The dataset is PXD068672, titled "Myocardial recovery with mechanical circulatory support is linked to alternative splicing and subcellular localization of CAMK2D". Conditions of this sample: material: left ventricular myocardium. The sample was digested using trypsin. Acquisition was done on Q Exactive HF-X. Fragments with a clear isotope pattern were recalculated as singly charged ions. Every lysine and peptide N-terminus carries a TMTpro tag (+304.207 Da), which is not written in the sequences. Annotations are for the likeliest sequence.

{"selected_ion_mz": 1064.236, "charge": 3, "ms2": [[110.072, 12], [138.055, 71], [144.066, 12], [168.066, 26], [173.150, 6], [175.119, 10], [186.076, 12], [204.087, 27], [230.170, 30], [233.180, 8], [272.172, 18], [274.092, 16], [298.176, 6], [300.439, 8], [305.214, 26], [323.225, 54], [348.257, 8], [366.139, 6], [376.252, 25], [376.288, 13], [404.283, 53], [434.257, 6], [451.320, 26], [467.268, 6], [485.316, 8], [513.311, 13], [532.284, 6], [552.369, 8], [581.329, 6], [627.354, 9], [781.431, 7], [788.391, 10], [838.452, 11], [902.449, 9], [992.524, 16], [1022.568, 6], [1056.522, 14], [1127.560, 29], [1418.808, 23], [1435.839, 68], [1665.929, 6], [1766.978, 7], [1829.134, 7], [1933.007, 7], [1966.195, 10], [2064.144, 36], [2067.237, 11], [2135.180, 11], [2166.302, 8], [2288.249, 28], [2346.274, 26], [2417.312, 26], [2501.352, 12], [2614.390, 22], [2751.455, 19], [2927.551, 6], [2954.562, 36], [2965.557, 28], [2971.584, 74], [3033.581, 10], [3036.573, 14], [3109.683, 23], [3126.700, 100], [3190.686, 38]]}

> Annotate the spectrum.
- y1, 175.119
- y2, 272.172
- y12, 1435.839
- y14, 1665.929
- y15, 1766.978
- y18, 2064.144
- y19, 2135.180
- y22, 2346.274
- y23, 2417.312
- b1, 376.252
- b2, 513.311
- b3, 627.354
- b6, 902.449
- b8, 1056.522
- b9, 1127.560
- y8-NH3, 1022.568
- y12-NH3, 1418.808
- y25-CH4SO, 2614.390
- y26-CH4SO, 2751.455
- b5-CH4SO, 781.431
- b6-CH4SO, 838.452
- b8-CH4SO, 992.524
- a1, 348.257
- a2, 485.316
- parent, 3190.686
- internal PVT, 298.176
- immonium H, 110.072
- whole tag, 305.214

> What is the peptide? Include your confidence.
AHNM[+15.9949]AGPGAPVTTTEPVTVQEILQRPR
Estimated probability: 99%

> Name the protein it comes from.
Myosin-binding protein C, cardiac-type (MYBPC3, Q14896), residues 946 to 972.

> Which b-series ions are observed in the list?
b1, b2, b3, b6, b8 and b9.